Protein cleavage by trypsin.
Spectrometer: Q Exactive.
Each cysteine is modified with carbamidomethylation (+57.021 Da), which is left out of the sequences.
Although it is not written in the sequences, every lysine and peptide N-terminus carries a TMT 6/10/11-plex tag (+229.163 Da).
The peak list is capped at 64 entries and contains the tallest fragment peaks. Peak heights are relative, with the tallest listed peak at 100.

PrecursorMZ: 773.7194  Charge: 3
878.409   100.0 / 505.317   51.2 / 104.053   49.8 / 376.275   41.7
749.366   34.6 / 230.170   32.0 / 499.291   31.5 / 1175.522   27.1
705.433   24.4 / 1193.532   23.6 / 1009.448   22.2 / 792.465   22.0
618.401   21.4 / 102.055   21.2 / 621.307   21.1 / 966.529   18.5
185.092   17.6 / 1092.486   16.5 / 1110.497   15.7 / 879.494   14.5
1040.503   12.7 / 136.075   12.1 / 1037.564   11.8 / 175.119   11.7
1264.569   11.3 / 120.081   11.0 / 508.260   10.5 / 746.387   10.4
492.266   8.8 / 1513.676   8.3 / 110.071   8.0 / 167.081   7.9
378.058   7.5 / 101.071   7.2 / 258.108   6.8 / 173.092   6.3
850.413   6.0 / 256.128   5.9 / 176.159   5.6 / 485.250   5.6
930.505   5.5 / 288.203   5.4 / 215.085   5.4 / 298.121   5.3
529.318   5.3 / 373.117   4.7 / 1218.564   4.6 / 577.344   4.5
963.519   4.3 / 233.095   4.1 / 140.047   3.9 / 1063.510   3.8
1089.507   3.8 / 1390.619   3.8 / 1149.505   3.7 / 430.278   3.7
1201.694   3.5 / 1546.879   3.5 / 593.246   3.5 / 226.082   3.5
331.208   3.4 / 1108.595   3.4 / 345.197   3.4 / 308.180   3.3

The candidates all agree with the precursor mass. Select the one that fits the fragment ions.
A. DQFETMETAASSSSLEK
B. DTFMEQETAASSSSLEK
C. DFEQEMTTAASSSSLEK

Option C, DFEQEMTTAASSSSLEK. Tally of matched b and y ions: 13 for A, 11 for B and 16 for C.

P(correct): 0.99
Assigned peaks:
- Q immonium, 101.071
- E immonium, 102.055
- M immonium, 104.053
- F immonium, 120.081
- internal-TA, 173.092
- internal-MT-H2O, 215.085
- tag ion, 230.170
- internal-MT, 233.095
- internal-EQ, 258.108
- b1, 345.197
- y1, 376.275
- b2, 492.266
- y2, 505.317
- y3, 618.401
- b3, 621.307
- y4, 705.433
- b4, 749.366
- y5, 792.465
- a5, 850.413
- b5, 878.409
- y6, 879.494
- y7, 966.529
- b6, 1009.448
- y8, 1037.564
- b7-H2O, 1092.486
- y9, 1108.595
- b7, 1110.497
- b8-H2O, 1193.532
- b9-H2O, 1264.569